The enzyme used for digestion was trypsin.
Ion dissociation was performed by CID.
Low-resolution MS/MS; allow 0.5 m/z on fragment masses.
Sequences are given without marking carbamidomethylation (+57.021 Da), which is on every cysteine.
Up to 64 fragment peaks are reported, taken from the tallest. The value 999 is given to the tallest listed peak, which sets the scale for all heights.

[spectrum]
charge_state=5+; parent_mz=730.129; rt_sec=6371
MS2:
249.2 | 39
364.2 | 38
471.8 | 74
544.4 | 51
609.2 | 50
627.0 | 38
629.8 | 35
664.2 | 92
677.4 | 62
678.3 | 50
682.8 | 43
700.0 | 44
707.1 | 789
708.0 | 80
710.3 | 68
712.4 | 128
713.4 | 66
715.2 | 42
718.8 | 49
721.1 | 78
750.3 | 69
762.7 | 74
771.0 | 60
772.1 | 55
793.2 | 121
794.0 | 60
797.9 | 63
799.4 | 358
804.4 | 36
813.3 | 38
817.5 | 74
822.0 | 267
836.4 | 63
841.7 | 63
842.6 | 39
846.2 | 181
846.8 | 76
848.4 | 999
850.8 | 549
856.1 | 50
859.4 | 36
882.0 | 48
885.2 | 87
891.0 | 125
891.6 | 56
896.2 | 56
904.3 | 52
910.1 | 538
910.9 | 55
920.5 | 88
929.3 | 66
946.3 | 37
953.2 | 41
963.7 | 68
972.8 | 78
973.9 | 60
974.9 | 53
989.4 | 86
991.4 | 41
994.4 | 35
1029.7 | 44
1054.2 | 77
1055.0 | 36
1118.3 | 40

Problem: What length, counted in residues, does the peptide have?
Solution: Residue count: 30.

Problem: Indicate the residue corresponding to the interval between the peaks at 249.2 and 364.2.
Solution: The two peaks differ by 115.0; this matches aspartate (D), residue mass 115.0.

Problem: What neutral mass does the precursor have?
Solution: 3645.609 Da. Working: subtract the proton mass 1.00728 from the m/z, then multiply by 5.

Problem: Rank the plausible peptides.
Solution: TFDPTDDQGQFFDRGESYQPVIFYHDEHQK
Confidence: 99%
Alternatives: none found

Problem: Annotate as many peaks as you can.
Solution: y20+++ (848.4), y11++ (707.1), y22+++ (910.1), y19+++ (799.4), y21+++ (891.0), y6 or y19-H2O+++ (793.2), y21-NH3+++ or y21-H2O+++ (885.2), y16++ (989.4), b18++ (1054.2), b6 (677.4), b2 (249.2), b3 (364.2)

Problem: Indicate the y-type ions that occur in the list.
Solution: y11, y16, y19, y20, y21 and y22.

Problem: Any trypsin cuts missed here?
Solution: Missed after R14; count 1.

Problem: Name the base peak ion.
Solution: Identity of m/z 848.4: y20+++ - the last 20 residues (FFDRGESYQPVIFYHDEHQK), charge 3+.

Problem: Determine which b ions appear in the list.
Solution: b2, b3, b6 and b18.